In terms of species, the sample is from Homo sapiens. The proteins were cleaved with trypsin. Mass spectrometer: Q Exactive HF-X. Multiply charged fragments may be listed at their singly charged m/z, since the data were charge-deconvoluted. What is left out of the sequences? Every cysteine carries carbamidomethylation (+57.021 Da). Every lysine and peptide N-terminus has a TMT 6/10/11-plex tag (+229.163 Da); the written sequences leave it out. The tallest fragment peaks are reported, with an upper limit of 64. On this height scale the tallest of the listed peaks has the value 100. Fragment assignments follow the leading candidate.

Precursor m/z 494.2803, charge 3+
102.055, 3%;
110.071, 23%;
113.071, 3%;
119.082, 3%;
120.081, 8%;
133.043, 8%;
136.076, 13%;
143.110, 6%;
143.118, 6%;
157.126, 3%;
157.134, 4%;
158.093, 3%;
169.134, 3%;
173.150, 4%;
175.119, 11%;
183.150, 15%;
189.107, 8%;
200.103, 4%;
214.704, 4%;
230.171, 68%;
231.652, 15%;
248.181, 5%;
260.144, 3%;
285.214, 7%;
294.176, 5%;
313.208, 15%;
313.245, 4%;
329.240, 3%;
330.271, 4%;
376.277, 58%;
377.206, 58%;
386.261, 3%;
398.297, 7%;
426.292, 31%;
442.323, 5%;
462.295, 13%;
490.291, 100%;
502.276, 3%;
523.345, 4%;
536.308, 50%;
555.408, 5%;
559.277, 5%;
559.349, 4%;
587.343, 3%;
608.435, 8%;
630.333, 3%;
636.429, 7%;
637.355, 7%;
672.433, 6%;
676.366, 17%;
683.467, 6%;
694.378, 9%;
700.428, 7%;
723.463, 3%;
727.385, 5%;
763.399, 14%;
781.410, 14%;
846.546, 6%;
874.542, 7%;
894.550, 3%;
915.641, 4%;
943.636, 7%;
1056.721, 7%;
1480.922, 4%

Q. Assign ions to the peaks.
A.
- 376.277: y(1) +K
- 536.308: y(2) +C
- 637.355: y(3) +T
- 694.378: y(4) +G
- 781.410: y(5) +S
- 377.206: b(1) +M[Oxidation]
- 490.291: b(2) +L
- 587.343: b(3) +P
- 700.428: b(4) +I
- 260.144: y(2)-NH3²⁺
- 676.366: y(4)-H2O
- 763.399: y(5)-H2O
- 426.292: b(2)-CH4SO
- 523.345: b(3)-CH4SO
- 636.429: b(4)-CH4SO
- 723.463: b(5)-CH4SO
- 462.295: a(2)
- 559.349: a(3)
- 672.433: a(4)
- 133.043: imm(C(cam))
- 230.171: cleaved tag

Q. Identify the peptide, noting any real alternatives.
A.
1. M[Oxidation]LPISGTCK (confidence 0.99)

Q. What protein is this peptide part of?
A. THUMP domain-containing protein 1 (THUMPD1, Q9NXG2), residues 162 to 170.

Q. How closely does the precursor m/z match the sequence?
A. The theoretical value, m/z 494.2804, yields a relative error of -0.3 ppm.

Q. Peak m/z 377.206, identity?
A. m/z 377.206 is identified as b(1), representing the first residue (M), charge 1+.